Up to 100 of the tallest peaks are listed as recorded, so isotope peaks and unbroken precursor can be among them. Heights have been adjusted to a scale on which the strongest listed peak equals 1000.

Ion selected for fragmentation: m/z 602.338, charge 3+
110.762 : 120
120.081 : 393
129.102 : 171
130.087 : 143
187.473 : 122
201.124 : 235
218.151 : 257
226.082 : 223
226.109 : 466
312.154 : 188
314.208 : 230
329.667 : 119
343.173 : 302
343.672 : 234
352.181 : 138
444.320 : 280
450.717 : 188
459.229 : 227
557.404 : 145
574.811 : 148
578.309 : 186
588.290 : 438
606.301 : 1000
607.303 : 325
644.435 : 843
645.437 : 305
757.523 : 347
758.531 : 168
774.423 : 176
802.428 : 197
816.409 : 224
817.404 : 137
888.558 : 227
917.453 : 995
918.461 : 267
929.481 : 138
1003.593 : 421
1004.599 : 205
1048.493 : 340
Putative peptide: TRFNSPVDMLSILLAK [almost certain, 99%]
Mods: none
Elemental formula: C81H137N21O23S
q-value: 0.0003
From protein: Nebulin isoform X1 (NEB, A0ABM5F1Q5)
Precursor neutral mass: 1803.992 Da
Peaks accounted for:
606.301: b5
917.453: b8
644.435: y6
588.290: b5-H2O
1003.593: y9
120.081: Imm-F
757.523: y7
1048.493: b9
607.303: b5 13C
645.437: y6 13C
343.173: b6-H2O(2+)
444.320: y4
918.461: b8 13C
218.151: y2
201.124: y2-NH3
343.672: b6-H2O(2+) 13C
314.208: y3-NH3
888.558: y8
459.229: b8(2+)
1004.599: y9 13C
802.428: b7
450.717: b8-NH3(2+)
312.154: PVD internal
578.309: a5
774.423: y14(2+)
129.102: y1-H2O
758.531: y7 13C
557.404: y5
130.087: y1-NH3
352.181: b6(2+)

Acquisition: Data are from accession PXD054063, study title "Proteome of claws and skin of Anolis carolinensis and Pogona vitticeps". The study's record names Anolis carolinensis and Pogona vitticeps. Experimental condition: material: back skin. The proteins were cleaved with trypsin. Spectra were acquired by HCD fragmentation; the instrument was Orbitrap Exploris 480.